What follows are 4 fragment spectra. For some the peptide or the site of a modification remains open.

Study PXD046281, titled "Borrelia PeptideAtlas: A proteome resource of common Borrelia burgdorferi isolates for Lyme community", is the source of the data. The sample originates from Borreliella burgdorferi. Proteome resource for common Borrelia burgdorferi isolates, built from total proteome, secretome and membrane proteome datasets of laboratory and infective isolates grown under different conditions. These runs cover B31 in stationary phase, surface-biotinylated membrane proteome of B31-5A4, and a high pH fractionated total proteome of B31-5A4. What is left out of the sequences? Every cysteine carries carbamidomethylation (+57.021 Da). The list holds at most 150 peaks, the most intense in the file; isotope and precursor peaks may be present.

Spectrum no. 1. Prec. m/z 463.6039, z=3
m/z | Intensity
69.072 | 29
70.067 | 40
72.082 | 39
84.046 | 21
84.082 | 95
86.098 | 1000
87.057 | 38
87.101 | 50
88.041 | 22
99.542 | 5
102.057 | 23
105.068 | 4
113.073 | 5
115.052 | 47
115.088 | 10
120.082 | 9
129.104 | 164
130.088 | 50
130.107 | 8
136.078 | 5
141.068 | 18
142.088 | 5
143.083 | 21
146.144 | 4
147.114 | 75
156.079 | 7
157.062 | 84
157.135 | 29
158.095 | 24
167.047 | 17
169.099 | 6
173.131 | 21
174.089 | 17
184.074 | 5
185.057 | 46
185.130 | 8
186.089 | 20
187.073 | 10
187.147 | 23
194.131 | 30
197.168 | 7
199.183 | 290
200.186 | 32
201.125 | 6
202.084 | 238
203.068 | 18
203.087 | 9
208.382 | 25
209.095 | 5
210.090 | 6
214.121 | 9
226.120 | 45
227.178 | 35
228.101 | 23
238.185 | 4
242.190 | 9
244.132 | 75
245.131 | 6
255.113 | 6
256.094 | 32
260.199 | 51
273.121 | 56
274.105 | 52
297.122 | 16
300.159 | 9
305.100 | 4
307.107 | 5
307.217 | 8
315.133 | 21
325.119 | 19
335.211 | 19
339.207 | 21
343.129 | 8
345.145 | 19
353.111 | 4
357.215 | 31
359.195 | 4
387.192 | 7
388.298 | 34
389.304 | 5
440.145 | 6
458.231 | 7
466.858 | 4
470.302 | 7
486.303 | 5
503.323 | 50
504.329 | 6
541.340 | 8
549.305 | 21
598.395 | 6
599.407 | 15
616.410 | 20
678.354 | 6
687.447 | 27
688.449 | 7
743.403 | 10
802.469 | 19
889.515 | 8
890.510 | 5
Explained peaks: nothing assigned
Best match: none found
Measured neutral mass: 1387.790 Da

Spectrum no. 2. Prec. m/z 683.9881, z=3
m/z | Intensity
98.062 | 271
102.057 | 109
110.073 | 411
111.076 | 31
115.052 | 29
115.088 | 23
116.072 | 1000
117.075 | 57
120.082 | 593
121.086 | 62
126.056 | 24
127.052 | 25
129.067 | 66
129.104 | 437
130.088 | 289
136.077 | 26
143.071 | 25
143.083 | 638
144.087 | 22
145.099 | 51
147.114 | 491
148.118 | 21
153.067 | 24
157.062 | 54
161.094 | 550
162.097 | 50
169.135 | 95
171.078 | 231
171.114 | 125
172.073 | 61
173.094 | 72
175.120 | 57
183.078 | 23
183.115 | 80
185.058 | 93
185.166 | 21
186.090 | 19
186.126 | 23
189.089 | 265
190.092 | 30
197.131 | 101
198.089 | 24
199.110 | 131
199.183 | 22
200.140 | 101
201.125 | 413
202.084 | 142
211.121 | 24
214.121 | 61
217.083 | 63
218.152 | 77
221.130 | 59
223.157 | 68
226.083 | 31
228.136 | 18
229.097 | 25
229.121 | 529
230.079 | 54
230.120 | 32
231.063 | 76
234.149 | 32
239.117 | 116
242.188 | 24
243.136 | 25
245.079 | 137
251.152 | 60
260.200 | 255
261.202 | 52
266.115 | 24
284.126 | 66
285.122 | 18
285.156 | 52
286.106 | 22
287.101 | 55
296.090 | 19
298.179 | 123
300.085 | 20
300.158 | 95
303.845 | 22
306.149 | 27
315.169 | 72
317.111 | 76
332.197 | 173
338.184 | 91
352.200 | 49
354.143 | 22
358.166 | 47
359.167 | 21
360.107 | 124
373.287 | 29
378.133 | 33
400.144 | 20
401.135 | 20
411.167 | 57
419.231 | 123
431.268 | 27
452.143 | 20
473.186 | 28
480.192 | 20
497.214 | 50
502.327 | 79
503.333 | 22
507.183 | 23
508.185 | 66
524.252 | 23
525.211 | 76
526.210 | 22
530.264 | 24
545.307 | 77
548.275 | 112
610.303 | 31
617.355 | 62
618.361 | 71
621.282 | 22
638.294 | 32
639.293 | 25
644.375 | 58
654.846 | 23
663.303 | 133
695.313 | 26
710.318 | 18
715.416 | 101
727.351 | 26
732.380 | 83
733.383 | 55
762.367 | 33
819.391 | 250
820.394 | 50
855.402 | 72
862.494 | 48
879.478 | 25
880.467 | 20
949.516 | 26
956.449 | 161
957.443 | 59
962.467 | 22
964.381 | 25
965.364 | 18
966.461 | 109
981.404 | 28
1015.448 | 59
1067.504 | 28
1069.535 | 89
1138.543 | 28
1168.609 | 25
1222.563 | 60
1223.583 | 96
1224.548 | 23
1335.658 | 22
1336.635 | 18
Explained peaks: 102.06 = immonium E; 129.10 = y1-H2O+; 130.09 = y1-NH3+; 147.11 = y1+; 148.12 = y1+ isotope; 183.12 = b2-H2O+; 201.13 = b2+; 234.15 = y2+; 419.23 = y4+; 530.26 = y5-H2O+; 548.28 = y5+; 695.31 = b12++; 956.45 = y8+; 957.44 = y8+ isotope; 964.38 = b9-NH3+; 981.40 = b9+; 1069.54 = y9+; 1222.56 = b11+
Best match: LSS[Phospho]EGNKANLKS[Phospho]IQ[Deamidated]ANSK
Conf.: 0.80
Close rivals: LS[Phospho]SEGNKANLKS[Phospho]IQ[Deamidated]ANSK (confidence 0.15)
The peaks do not settle the modification site.
Measured neutral mass: 2048.942 Da

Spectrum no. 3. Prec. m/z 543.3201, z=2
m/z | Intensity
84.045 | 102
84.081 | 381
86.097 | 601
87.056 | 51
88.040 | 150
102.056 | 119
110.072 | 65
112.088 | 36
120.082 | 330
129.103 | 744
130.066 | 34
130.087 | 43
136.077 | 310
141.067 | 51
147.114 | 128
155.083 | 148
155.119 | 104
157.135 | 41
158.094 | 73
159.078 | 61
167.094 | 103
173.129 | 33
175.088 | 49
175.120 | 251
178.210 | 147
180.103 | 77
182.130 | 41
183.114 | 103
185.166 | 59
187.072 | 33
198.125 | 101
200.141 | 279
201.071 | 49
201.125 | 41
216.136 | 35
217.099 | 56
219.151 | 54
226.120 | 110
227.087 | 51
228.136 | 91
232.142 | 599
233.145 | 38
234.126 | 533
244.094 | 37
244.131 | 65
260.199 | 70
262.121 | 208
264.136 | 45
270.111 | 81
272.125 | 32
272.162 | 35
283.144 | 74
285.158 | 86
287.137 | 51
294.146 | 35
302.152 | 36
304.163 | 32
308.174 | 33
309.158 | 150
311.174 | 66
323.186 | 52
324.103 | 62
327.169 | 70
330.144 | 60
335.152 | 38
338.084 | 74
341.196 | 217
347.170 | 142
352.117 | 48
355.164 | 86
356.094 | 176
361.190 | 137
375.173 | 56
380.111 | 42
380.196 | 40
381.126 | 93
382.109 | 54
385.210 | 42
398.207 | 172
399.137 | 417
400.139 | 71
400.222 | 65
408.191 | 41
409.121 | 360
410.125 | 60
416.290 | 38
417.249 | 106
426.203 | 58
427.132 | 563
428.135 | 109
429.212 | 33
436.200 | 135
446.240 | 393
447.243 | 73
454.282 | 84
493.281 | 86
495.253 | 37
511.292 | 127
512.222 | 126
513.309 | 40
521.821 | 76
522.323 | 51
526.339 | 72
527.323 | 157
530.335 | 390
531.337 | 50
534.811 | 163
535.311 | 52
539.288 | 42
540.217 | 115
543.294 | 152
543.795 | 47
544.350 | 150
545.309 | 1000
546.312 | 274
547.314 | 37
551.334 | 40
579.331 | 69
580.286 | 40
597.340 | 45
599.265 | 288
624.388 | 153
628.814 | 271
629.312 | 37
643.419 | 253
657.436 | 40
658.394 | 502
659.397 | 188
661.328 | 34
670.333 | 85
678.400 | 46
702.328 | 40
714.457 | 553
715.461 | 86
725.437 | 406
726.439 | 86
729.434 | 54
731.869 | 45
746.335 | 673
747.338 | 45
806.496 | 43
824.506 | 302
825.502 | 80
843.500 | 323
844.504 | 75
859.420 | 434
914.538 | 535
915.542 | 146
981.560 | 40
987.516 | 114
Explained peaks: nothing assigned
Best match: unassigned
Measured neutral mass: 1084.626 Da

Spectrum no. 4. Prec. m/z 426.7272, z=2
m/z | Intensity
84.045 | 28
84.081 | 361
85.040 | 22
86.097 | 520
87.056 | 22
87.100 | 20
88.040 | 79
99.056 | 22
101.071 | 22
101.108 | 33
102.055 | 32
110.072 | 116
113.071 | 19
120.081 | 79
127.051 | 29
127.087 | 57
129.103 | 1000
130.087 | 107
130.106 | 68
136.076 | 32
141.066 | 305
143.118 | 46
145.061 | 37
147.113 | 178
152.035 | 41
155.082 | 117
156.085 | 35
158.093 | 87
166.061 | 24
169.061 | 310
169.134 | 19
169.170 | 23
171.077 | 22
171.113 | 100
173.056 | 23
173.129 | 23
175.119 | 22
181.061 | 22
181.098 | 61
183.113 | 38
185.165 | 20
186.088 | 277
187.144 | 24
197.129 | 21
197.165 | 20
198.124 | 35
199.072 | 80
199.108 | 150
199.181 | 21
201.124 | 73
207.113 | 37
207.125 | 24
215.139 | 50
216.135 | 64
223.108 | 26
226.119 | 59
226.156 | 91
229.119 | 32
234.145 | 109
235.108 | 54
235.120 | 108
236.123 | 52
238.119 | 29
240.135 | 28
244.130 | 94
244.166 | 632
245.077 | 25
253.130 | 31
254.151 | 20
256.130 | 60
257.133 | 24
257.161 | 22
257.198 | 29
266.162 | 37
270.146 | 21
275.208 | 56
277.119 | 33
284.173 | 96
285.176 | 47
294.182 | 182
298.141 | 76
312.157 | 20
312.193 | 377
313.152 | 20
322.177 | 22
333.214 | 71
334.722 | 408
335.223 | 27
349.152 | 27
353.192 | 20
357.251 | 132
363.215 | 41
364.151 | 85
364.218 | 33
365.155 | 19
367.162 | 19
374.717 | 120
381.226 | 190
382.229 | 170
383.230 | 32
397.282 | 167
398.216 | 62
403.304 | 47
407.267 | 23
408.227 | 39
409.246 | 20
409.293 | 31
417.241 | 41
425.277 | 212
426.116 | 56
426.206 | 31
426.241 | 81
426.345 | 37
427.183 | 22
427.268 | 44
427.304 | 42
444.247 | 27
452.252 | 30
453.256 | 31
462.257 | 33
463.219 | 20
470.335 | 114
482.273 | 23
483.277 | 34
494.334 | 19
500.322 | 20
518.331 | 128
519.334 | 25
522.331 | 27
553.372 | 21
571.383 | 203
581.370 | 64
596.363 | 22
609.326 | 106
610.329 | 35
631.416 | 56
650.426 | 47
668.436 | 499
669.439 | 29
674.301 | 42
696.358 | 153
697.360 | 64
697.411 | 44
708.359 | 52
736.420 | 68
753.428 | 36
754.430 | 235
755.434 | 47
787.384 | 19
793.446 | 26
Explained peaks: nothing assigned
Best match: no reliable match
Measured neutral mass: 851.440 Da